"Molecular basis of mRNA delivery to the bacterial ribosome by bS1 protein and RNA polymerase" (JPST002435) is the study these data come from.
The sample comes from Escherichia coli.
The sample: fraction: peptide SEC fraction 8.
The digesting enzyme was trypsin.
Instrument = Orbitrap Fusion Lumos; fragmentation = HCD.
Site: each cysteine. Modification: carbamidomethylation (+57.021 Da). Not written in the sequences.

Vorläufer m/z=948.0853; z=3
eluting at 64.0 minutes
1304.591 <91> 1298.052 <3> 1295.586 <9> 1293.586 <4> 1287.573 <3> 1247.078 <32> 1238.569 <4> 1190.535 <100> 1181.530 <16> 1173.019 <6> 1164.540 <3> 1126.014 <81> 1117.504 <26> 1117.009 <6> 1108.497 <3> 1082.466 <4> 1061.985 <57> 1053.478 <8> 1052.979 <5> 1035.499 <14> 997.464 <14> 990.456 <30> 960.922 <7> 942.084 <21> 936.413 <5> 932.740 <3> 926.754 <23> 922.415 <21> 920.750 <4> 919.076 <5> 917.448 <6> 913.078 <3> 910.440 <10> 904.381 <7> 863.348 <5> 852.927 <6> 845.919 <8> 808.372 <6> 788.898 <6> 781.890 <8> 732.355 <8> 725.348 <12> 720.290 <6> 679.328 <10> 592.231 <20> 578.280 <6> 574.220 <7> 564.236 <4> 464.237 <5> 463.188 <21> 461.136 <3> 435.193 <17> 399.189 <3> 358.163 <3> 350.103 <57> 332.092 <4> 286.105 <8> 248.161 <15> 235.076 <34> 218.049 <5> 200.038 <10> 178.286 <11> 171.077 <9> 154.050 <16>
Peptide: SM(ox)DLEQE(me)CEQLREELNETNSETK
How sure: 75%
Other possibilities: SM(ox)DLEQECEQLR(me)EELNETNSETK - 5%; SM(ox)DLEQECE(me)QLREELNETNSETK - 5%
The site of the modification is ambiguous.
Protein's organism: Escherichia coli
Observed mass: 2841.234 Da
Assignments for the leading candidate:
b(2)-CH4SO	171.077
b(2)	235.076
y(2)	248.161
b(3)-CH4SO	286.105
b(3)-H2O	332.092
b(3)	350.103
int DLE	358.163
b(4)-CH4SO	399.189
a(4)	435.193
b(4)	463.188
y(4)	464.237
a(5)	564.236
b(5)-H2O	574.220
y(5)	578.280
b(5)	592.231
y(6)	679.328
b(6)	720.290
y(12)^2	725.348
y(13)^2	781.890
y(7)	808.372
y(14)^2	845.919
b(7)	863.348
b(14)^2	904.381
y(15)^2	910.440
y(22)^3	919.076
y(8)	922.415
precursor-CH4SO^3	926.754
precursor-H2O^3	942.084
b(15)^2	960.922
y(16)^2	990.456
y(9)	1035.499
y(17)-H2O^2	1052.979
y(17)-NH3^2	1053.478
y(17)^2	1061.985
b(17)^2	1082.466
y(18)-H2O^2	1117.009
y(18)-NH3^2	1117.504
y(18)^2	1126.014
y(10)	1164.540
y(19)-H2O^2	1181.530
y(19)^2	1190.535
y(20)-NH3^2	1238.569
y(20)^2	1247.078
y(11)	1293.586
y(21)-H2O^2	1295.586
b(21)^2	1298.052
y(21)^2	1304.591